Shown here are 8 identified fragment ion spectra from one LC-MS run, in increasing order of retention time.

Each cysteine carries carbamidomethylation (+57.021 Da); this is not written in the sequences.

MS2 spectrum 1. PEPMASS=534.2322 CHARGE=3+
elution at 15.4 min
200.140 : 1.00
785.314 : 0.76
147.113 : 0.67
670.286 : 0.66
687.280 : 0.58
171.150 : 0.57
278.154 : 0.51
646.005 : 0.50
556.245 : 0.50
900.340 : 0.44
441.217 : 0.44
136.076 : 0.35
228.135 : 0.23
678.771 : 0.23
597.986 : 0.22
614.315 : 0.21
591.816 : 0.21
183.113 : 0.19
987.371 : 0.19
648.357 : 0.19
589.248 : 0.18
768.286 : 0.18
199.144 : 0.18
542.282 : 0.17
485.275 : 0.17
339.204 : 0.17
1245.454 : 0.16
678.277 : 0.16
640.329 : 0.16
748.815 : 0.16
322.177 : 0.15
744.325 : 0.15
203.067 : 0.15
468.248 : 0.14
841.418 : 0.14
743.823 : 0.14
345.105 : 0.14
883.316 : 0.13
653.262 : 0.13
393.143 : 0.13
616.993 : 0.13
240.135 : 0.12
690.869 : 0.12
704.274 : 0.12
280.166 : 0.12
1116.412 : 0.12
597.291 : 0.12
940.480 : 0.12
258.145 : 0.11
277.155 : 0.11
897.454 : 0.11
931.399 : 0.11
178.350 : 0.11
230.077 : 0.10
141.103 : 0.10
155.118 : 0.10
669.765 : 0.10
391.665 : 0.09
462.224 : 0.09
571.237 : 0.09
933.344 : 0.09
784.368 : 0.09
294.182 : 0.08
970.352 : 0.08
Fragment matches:
y1	147.113
y2	278.154
y3	441.217
y4	556.245
y5	670.286
y6	785.314
y7	900.340
y8	987.371
y9	1116.412
y10	1245.454
y11++	687.280
y12++	743.823
b2	228.135
b4	485.275
b5	614.315
b8	931.399
y5-NH3	653.262
y6-NH3	768.286
y7-NH3	883.316
y8-NH3	970.352
y11-H2O++	678.277
y11-NH3++	678.771
b3-NH3	339.204
b4-NH3	468.248
b5-NH3	597.291
a2	200.140
SD internal	203.067
DN internal	230.077
KE-H2O internal	240.135
KE internal	258.145
DDN internal	345.105
NDY internal	393.143
immonium Y	136.076
y12++ isotope	744.325
Assignment: NLKEESDDNDYMK (0.99)
Chemical formula: C65H101N17O28S
Order taken from the database: none

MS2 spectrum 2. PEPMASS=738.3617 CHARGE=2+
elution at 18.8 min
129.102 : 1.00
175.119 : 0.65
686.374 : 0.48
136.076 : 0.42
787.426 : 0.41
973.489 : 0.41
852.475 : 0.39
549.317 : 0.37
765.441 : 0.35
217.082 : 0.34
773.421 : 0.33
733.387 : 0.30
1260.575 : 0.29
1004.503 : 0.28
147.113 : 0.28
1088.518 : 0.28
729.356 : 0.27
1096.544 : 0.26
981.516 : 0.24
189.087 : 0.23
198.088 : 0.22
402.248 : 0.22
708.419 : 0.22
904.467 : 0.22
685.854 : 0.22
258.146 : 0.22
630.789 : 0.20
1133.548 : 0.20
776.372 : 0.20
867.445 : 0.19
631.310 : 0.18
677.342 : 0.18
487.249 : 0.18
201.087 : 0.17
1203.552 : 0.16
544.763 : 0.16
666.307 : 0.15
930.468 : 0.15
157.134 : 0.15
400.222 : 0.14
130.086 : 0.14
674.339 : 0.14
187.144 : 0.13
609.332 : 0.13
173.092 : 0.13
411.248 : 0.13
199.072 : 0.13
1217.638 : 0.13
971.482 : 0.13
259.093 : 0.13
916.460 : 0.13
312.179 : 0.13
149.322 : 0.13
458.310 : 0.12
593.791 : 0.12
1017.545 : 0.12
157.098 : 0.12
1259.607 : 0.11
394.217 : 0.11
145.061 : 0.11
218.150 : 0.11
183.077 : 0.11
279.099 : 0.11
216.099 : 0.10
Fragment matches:
y1	147.113
y6	776.372
y7	904.467
y8	1017.545
b2	201.087
y1-H2O	129.102
y1-NH3	130.086
y2-H2O	258.146
b2-H2O	183.077
a2	173.092
parent-H2O++	729.356
Assignment: EAEELKLEEEEK (0.90)
Chemical formula: C62H102N14O27
Order taken from the database: E1-A2, L7-E11
Apparently also in the isolation window: SEYDESGPSIVHR [z=2] - y1 175.119, b2 217.082, y2 312.179, y3 411.248, y6 708.419, y7 765.441, y8 852.475, y9 981.516, y10 1096.544, y11 1259.607

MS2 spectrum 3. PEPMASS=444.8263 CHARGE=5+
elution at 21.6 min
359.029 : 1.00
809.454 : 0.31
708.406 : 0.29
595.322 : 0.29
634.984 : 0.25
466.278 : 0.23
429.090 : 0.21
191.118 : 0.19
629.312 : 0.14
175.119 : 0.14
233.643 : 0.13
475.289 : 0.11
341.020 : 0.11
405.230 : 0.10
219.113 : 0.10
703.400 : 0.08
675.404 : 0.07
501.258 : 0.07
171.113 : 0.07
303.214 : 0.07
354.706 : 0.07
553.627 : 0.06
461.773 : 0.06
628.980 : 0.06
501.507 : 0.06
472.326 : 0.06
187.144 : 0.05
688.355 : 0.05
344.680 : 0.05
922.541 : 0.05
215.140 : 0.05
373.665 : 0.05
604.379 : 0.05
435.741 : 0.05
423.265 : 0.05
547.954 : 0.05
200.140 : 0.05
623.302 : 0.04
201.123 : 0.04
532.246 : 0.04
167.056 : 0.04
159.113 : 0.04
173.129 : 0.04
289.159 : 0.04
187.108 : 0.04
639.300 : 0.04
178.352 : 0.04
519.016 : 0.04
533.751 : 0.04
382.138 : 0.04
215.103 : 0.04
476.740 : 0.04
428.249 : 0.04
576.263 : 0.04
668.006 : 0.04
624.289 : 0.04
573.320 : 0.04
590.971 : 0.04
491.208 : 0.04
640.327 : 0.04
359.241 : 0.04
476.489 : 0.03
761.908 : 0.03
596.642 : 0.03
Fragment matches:
y1	175.119
y2	303.214
y3	466.278
y3++	233.643
y4	595.322
y5	708.406
y5++	354.706
y6	809.454
y6++	405.230
y7	922.541
y7++	461.773
y13+++	553.627
y14+++	596.642
y15+++	634.984
y16+++	668.006
b2	219.113
y4-H2O++	289.159
a2	191.118
AV internal	171.113
VD-CO internal	187.108
LT-CO internal	187.144
VD internal	215.103
LT internal	215.140
DEH internal	382.138
Assignment: FAVDEHNKNENLTLEYKR (0.99)
Chemical formula: C97H150N28O32
Order taken from the database: F1-A2, H6-N11

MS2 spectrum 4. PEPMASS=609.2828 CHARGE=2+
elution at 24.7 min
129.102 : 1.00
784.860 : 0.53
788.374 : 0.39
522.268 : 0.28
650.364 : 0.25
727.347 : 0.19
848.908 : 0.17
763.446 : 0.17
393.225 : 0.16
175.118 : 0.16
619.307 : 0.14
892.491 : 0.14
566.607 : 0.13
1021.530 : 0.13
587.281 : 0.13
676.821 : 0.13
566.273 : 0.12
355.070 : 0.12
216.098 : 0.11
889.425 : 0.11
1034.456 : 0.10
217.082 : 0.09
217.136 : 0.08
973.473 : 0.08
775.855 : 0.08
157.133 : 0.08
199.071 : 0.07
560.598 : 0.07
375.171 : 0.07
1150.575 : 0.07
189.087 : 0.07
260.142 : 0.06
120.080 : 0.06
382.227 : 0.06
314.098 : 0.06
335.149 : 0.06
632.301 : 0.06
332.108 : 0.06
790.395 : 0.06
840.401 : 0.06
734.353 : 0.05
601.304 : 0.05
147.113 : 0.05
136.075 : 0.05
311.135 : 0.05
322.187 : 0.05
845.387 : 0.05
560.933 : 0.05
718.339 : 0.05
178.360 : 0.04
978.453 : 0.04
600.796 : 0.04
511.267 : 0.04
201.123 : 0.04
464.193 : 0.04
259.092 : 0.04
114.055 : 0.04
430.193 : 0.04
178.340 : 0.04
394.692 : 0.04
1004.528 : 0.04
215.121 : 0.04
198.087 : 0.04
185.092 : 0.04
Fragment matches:
y1	175.118
y2	335.149
y3	464.193
y6	788.374
y6++	394.692
y7	889.425
b1	114.055
b4	430.193
b3-H2O	311.135
Assignment: [+42.0106]-ASQTPNLECR (0.90)
Chemical formula: C48H80N16O19S
Order taken from the database: S2-Q3, P5-L7

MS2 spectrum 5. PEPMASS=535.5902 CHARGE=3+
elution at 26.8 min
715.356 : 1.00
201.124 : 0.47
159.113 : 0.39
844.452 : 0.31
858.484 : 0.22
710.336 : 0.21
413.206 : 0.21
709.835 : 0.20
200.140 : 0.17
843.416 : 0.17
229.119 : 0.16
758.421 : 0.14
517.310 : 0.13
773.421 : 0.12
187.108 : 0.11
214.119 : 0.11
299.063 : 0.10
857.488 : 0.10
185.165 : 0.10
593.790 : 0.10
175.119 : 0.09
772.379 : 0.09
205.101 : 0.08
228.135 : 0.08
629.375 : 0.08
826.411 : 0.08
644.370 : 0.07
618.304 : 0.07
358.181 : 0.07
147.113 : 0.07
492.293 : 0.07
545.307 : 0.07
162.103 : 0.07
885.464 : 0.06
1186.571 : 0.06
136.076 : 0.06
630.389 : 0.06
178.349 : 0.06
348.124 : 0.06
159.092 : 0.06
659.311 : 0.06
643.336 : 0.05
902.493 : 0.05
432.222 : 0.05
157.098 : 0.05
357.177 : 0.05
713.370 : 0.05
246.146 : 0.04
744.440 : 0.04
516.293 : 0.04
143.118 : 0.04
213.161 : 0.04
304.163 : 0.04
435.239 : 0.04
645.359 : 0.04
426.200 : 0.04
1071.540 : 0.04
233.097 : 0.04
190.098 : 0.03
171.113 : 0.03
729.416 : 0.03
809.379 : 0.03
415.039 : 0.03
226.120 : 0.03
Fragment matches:
y1	147.113
y3	435.239
y5	643.336
y6	772.379
y7	885.464
y8	1071.540
y9	1186.571
y9++	593.790
y10++	659.311
y11++	709.835
b2	187.108
a2	159.113
immonium W	159.092
y11++ isotope	710.336
Assignment: SVTMDWLEAHCKK (0.99)
Chemical formula: C69H109N19O21S2
Order taken from the database: S1-V2, A9-H10, C11-K12
Apparently also in the isolation window: DIQPWQER [z=2] - y1 175.119, b2 229.119, y2 304.163, b3 357.177, y3 432.222, y4 618.304, y5 715.356, y6 843.416

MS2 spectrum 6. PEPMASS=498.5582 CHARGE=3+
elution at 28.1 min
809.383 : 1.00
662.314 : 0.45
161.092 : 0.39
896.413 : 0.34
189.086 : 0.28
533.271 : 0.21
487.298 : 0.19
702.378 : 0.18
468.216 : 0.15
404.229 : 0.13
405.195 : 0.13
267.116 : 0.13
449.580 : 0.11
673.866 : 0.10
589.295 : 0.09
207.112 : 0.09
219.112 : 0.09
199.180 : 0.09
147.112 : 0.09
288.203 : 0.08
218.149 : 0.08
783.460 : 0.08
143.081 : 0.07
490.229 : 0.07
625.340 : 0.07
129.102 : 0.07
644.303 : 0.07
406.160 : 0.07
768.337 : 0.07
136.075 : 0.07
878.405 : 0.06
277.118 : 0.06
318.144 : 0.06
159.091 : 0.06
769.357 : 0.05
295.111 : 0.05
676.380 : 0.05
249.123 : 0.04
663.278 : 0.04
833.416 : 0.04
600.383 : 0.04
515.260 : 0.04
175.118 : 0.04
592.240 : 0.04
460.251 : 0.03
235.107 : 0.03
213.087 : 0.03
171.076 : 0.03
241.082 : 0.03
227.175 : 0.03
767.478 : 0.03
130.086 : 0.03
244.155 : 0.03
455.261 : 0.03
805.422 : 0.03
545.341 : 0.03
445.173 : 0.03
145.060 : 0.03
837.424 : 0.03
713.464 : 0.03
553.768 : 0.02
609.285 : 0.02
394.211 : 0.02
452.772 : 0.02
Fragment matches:
y1	175.118
y4	545.341
y5	676.380
y6	805.422
y8++	553.768
y6-H2O++	394.211
y9-H2O++	609.285
b2-H2O	241.082
immonium W	159.091
Assignment: EEEDWEMIEKR (0.90)
Chemical formula: C63H96N16O24S
Order taken from the database: D4-W5, I8-K10
Apparently also in the isolation window: KILEEVAIIPSKR [z=3] - y4 487.298, y5 600.383, y6 713.464, b7 783.460

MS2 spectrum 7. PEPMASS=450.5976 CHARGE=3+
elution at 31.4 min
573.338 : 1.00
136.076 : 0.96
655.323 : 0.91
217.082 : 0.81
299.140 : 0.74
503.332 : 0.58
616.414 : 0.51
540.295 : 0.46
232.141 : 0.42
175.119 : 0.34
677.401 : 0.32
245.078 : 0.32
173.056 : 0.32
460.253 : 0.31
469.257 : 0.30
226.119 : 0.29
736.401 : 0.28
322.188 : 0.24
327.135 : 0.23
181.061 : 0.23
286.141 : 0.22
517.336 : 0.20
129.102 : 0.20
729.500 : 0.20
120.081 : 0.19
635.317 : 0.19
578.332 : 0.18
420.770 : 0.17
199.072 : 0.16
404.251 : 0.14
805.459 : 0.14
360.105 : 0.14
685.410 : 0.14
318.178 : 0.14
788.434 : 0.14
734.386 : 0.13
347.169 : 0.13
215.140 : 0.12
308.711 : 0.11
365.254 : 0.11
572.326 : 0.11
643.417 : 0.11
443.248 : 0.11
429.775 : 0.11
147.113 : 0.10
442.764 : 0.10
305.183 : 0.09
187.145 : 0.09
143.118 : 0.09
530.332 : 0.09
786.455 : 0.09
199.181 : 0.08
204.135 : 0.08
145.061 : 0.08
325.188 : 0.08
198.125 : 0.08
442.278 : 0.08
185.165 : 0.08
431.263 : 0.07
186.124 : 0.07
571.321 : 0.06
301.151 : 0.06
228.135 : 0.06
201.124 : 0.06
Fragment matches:
y1	147.113
y3	305.183
y4	404.251
y5	517.336
b6	635.317
b7	734.386
y1-H2O	129.102
y2-NH3	201.124
Assignment: PHGTLEVVLVSAK (0.90)
Chemical formula: C61H104N16O18
Order taken from the database: P1-E6, S11-A12
Apparently also in the isolation window: DEDAFFR [z=2] - y1 175.119, b2 245.078, y2 322.188, b3 360.105, y3 469.257, y4 540.295, y5 655.323

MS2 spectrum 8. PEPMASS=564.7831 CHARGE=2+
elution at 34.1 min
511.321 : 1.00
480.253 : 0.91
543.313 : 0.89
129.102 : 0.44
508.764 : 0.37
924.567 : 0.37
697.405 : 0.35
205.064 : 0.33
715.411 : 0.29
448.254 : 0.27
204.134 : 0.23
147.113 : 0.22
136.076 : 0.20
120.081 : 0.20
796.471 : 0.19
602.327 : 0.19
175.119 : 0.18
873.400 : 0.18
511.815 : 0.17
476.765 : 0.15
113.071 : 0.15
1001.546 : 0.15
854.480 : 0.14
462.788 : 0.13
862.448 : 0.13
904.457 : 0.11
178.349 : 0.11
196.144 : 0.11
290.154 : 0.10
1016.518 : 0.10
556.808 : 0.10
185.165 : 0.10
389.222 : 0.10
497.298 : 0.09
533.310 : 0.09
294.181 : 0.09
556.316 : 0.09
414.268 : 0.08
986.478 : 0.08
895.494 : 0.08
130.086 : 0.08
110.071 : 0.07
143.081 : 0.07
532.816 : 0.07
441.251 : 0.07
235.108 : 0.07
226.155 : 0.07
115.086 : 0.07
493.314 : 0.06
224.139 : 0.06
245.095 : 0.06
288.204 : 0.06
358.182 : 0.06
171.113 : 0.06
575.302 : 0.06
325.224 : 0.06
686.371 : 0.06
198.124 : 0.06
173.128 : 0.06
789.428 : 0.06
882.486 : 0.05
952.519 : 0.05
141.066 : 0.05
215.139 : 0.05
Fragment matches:
y1	147.113
y4	556.316
y7	873.400
y8	986.478
b2	143.081
y1-H2O	129.102
y1-NH3	130.086
a2	115.086
immonium F	120.081
immonium Y	136.076
Assignment: AALSDDYFVK (0.90)
Chemical formula: C52H77N11O17
Order taken from the database: S4-D6, Y7-V9
Apparently also in the isolation window: IGPM[+15.9949]LNELAR [z=2] - b2 171.113, y1 175.119, y5 602.327, y6 715.411, y7 862.448, y9 1016.518

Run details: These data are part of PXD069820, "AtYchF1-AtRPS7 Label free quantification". The sample derives from Arabidopsis thaliana. Recorded for this sample: material: whole seedlings; time: 11 days old. Proteolysis was carried out with trypsin. Fragment spectra were generated by HCD and measured on Orbitrap Fusion Lumos.